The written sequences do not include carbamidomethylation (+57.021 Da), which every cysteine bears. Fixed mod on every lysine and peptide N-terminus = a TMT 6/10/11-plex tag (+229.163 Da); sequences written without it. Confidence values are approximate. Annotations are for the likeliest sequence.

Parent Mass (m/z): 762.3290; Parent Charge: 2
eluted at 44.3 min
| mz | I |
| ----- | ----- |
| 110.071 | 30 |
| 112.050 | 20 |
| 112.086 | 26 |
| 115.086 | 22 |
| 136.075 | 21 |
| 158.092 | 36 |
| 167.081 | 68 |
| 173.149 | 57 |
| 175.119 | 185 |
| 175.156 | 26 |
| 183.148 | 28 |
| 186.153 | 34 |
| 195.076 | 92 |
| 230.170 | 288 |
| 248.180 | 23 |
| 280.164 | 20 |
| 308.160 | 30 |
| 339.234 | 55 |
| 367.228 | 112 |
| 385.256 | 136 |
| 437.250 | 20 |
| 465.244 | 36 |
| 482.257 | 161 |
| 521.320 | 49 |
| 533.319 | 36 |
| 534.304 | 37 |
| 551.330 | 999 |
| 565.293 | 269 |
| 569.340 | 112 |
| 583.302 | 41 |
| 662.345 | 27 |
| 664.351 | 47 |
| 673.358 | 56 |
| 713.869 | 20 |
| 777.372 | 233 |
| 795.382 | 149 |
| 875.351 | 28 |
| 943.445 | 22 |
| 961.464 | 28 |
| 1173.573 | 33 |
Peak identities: 551.330 -> y5-H3PO4, 230.170 -> cleaved tag, 565.293 -> b3-H3PO4, 777.372 -> b5-H3PO4, 175.119 -> y1, 482.257 -> b2, 385.256 -> y3, 367.228 -> b1, 339.234 -> a1, 158.092 -> y1-NH3, 110.071 -> imm(H), 875.351 -> b5, 662.345 -> b4-H3PO4, 112.086 -> imm(R-NH3)
Proposed peptide: HDT(ph)PDPS(ph)PLR 99%
Mods: phosphorylation on T3 and phosphorylation on S7 | Formula: C56[13C]4H97N16[15N]O25P2 | Theoretical neutral mass: 1522.6421 Da | Mass error: +0.9 ppm | Share of listed intensity explained: 70% | Bonds covered: 5 of 9 | Protein match: BUD13 homolog (BUD13, Q9BRD0) | Residues: 157-166 | Protein's organism: Homo sapiens | Neutral mass: 1522.643 Da | Residues the ladder does not order: T3-D5, P6-S7, P8-L9

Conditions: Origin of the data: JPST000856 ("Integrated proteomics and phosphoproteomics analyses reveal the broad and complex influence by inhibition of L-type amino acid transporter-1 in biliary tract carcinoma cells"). Biological source: Homo sapiens. Sample conditions: strain: HuCCT1; material: biliary tract cancer cells; extract: IMAC phosphopeptide enrichment. The protein sample was treated with trypsin for digestion. Data acquired on Q Exactive.